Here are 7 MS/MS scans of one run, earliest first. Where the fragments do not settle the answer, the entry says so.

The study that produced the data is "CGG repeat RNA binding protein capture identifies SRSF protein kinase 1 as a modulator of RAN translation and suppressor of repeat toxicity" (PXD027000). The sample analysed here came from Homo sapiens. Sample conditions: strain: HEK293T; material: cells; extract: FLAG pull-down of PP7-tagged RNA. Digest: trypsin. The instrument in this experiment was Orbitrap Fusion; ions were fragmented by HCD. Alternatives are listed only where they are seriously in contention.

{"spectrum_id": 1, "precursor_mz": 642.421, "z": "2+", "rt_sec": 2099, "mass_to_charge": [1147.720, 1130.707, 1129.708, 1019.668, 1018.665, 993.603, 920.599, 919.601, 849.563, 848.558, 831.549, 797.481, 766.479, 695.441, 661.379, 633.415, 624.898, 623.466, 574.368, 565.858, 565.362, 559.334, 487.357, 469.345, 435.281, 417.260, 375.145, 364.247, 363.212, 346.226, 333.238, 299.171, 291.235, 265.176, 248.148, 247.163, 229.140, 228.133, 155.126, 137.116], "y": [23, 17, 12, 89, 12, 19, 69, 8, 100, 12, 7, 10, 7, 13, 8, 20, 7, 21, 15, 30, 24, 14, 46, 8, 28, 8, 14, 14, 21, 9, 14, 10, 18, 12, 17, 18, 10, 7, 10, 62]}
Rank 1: K[+8.0142]QVAPEK[+8.0142]PVK[+8.0142]K[+8.0142]
How sure: confident
Interpreted peaks: 849.563: y7; 1019.668: y9; 920.599: y8; 137.116: y1-H2O; 487.357: y4; 565.858: y10-NH3²⁺; 435.281: b4; 565.362: b10²⁺; 1147.720: y10; 623.466: y5; 363.212: internal-PEK[+8.0142]; 633.415: precursor-H2O²⁺; 993.603: b9; 291.235: y2; 247.163: b2-H2O; 1130.707: y10-NH3; 248.148: b2-NH3; 574.368: y10²⁺; 364.247: b3; 333.238: internal-K[+8.0142]PV; 559.334: internal-PEK[+8.0142]PV; 695.441: internal-PEK[+8.0142]PVK[+8.0142]; 265.176: b2; 1129.708: b10; 797.481: b7; 155.126: y1; 299.171: internal-QVA; 346.226: b3-H2O; 469.345: y4-H2O; 661.379: b6; 831.549: y7-H2O; 228.133: internal-QV

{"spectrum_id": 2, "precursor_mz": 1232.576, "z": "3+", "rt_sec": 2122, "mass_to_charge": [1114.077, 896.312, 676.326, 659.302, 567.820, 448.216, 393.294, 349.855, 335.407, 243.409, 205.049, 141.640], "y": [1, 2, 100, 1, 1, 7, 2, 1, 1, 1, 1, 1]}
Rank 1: ALYDAELSQMQTHISDTSVVLSMDNNRNLDLDS
How sure: tentative
Interpreted peaks: 676.326: y6

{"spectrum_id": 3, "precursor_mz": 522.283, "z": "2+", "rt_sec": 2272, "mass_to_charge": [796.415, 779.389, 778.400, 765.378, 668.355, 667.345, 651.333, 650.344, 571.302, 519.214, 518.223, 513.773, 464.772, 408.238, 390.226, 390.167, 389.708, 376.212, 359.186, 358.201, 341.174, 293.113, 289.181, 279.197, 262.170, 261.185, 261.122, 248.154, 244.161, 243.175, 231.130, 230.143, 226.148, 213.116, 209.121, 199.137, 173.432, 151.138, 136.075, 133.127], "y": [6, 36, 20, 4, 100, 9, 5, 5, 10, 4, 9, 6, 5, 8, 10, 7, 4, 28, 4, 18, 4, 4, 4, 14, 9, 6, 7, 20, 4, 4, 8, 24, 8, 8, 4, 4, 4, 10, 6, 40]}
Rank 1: DK[+4.0251]QPYEQK[+4.0251]
How sure: confident
Interpreted peaks: 668.355: y5; 133.127: y1-H2O; 779.389: y6-NH3; 376.212: b3; 230.143: b2-H2O; 778.400: y6-H2O; 248.154: b2; 358.201: b3-H2O; 279.197: y2; 571.302: y4; 390.226: y3-H2O; 151.138: y1; 262.170: y2-NH3; 518.223: internal-QPYE; 408.238: y3; 231.130: b2-NH3; 261.122: internal-PY; 390.167: internal-PYE; 261.185: y2-H2O; 796.415: y6; 136.075: imm Y; 513.773: precursor-NH3²⁺; 651.333: y5-NH3; 464.772: y7²⁺; 650.344: y5-H2O; 389.708: y6-H2O²⁺; 359.186: b3-NH3; 765.378: b6; 293.113: internal-YE

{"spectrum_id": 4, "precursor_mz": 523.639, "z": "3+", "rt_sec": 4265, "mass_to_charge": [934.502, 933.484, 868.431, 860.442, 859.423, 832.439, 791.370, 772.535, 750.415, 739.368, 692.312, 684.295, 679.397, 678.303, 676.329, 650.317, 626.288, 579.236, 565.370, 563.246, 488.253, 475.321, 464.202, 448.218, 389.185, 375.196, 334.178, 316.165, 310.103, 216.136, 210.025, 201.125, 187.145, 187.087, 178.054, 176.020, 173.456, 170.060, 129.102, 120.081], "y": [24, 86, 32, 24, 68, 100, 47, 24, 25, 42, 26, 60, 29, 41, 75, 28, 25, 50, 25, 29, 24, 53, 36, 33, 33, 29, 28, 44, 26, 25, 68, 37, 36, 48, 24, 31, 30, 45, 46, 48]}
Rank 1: none found

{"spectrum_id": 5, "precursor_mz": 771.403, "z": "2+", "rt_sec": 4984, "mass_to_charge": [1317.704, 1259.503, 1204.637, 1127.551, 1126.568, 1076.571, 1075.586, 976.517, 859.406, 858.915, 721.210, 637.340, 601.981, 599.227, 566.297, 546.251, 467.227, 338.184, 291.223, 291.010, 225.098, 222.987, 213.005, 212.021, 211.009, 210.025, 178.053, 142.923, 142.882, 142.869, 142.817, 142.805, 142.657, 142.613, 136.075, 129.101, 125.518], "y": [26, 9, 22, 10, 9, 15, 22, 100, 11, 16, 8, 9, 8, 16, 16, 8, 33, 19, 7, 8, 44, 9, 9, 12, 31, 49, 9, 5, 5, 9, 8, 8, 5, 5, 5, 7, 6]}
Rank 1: SHLEVPLEENVNR[+6.0201]
How sure: fairly confident
Interpreted peaks: 976.517: y8; 225.098: b2; 467.227: b4; 1317.704: y11; 1204.637: y10; 1075.586: y9; 338.184: b3; 566.297: b5; 637.340: y5

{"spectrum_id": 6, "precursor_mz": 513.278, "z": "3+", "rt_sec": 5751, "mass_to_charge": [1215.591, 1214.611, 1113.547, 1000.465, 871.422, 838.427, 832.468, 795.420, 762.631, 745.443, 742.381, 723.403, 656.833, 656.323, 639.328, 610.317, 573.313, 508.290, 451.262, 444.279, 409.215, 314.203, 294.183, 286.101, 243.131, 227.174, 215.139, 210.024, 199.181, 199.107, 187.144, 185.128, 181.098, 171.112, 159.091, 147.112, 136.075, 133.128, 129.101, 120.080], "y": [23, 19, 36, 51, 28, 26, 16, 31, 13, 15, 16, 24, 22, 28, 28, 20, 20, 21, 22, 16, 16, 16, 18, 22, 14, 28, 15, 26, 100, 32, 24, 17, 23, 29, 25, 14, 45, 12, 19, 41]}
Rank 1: IIPTLEEYQHYK[+4.0251]
How sure: confident
Interpreted peaks: 199.181: a2; 1000.465: y7; 136.075: imm Y; 1113.547: y8; 227.174: b2; 871.422: y6; 656.323: y10²⁺; 451.262: y3; 1214.611: y9; 314.203: y2; 742.381: y5; 133.128: y1-H2O

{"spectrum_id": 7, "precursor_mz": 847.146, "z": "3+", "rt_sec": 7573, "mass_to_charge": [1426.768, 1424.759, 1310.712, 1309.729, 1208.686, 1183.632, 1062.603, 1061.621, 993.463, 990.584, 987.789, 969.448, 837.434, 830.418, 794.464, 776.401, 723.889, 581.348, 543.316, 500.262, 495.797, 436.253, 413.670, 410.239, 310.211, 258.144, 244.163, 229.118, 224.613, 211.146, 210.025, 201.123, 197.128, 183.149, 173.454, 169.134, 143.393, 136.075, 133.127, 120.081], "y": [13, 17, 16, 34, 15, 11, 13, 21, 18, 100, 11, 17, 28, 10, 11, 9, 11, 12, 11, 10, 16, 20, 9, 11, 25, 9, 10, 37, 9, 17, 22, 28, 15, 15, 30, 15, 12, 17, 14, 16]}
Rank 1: VETGVLK[+4.0251]PGM[+15.9949]VVTFAPVNVTTEVK[+4.0251]
How sure: leaning
Also possible: VETGVLK[+4.0251]P[+15.9949]GMVVTFAPVNVTTEVK[+4.0251] (doubtful)
The peaks do not settle the modification site.
Interpreted peaks, assuming the first: 990.584: y9; 229.118: b2; 1309.729: y12; 201.123: a2; 1061.621: y10; 495.797: y9²⁺; 120.081: imm F; 1208.686: y11; 133.127: y1-H2O; 581.348: y5; 794.464: y7; 410.239: internal-PVNV; 258.144: internal-TGV